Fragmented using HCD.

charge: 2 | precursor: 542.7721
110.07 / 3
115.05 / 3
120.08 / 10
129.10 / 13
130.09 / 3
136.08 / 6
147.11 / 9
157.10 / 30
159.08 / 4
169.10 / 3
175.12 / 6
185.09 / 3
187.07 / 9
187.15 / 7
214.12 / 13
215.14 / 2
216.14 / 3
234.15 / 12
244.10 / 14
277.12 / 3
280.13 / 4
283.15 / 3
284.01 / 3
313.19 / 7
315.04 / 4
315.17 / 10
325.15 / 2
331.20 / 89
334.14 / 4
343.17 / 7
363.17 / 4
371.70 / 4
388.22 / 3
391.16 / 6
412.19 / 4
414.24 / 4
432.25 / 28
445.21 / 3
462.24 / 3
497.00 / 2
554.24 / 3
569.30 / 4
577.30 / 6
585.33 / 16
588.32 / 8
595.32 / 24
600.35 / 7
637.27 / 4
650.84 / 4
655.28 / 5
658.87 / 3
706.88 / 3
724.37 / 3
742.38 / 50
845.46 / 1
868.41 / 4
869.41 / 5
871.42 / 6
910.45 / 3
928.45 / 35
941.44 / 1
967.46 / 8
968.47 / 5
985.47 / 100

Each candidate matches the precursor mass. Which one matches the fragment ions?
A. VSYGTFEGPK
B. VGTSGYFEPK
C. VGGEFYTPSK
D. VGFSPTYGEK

C

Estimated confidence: 99%
Identified fragments: int GG at 115.05, imm F at 120.08, a2 at 129.10, y1-NH3 at 130.09, imm Y at 136.08, y1 at 147.11, b2 at 157.10, int GE-CO at 159.08, int PS at 185.09, int GE at 187.07, b3 at 214.12, y2-H2O at 216.14, y2 at 234.15, int GGE at 244.10, int EF at 277.12, y3-H2O at 313.19, a4 at 315.17, b4-H2O at 325.15, y3 at 331.20, int GEF at 334.14, b4 at 343.17, y6++ at 371.70, int GGEF at 391.16, int FYT at 412.19, y4-H2O at 414.24, y4 at 432.25, y5-H2O at 577.30, y5 at 595.32, y6-H2O at 724.37, y6 at 742.38, y7 at 871.42, y8-H2O at 910.45, y8 at 928.45, y9-H2O at 967.46, y9 at 985.47